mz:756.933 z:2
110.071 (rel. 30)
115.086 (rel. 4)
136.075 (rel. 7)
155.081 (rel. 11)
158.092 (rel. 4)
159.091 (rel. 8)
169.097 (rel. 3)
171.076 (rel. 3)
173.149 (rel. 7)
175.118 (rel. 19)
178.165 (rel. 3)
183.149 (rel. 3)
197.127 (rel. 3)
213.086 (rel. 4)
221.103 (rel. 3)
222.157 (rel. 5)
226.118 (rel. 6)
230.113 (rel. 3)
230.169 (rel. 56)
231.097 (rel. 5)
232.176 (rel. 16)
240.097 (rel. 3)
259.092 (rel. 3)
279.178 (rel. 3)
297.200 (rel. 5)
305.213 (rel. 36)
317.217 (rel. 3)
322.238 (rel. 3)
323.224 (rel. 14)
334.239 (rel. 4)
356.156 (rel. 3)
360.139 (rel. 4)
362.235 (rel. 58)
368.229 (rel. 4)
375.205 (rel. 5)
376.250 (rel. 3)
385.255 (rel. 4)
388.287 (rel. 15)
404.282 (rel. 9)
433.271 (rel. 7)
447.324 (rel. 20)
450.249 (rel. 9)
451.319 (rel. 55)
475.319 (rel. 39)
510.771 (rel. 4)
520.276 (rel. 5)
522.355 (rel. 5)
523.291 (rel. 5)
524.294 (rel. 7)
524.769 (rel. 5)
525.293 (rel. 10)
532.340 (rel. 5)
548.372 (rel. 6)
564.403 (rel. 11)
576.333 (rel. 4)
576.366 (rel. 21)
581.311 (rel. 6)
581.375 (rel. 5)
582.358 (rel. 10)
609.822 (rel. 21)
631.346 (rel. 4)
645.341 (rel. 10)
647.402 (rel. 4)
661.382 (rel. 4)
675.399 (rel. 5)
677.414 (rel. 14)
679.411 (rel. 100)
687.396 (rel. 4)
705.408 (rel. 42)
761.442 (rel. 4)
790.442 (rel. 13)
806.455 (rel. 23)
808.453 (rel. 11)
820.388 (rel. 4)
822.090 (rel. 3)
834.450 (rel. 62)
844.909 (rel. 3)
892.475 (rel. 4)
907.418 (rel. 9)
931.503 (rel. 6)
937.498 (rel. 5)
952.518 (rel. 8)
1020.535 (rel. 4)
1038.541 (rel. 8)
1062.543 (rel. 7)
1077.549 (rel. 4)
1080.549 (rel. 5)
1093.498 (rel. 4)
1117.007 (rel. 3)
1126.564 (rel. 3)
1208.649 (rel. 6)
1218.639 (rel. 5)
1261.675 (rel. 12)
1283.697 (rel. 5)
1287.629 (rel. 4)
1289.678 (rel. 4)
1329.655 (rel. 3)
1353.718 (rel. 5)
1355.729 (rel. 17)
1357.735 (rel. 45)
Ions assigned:
- y_3, 679.411
- b_5, 834.450
- b_1, 362.235
- y_1, 451.319
- b_4, 705.408
- b_2, 475.319
- whole tag, 305.213
- a_5, 806.455
- b_3, 576.366
- a_2, 447.324
- a_4, 677.414
- y_4-H2O, 790.442
- y_4, 808.453
- y_2, 582.358
- y_6, 1038.541
- b_7, 1062.543
- a_3, 548.372
- b_6, 931.503
- y_5, 937.498
- internal TE, 231.097
- a_1, 334.239
- b_4-H2O, 687.396
- y_6-H2O, 1020.535
- internal TEE, 360.139
- internal TE-H2O, 213.086
- y_6-H2O^2, 510.771
- internal EE, 259.092
Sequences that fit: {"(tmtpro)-GITEEPMK(tmtpro)": "99%"}
Formula: C54[13C]14H115N11[15N]4O20S; Explained intensity: 50%; Protein: Apoptotic chromatin condensation inducer in the nucleus (Acin1, Q9JIX8); Protein positions: 541-548; Organism: Mus musculus; Measured neutral mass: 1511.851 Da; Order not fixed by the main ion series: none

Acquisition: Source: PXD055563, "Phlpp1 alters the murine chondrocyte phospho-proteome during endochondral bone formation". Organism of origin: Mus musculus. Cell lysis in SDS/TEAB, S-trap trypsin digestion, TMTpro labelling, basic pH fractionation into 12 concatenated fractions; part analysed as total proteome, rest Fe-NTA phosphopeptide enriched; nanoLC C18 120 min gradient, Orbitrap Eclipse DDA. Conditions of this sample: material: chondrocytes; extract: total protein (unenriched); fraction: 12. Proteins were cut into peptides with trypsin.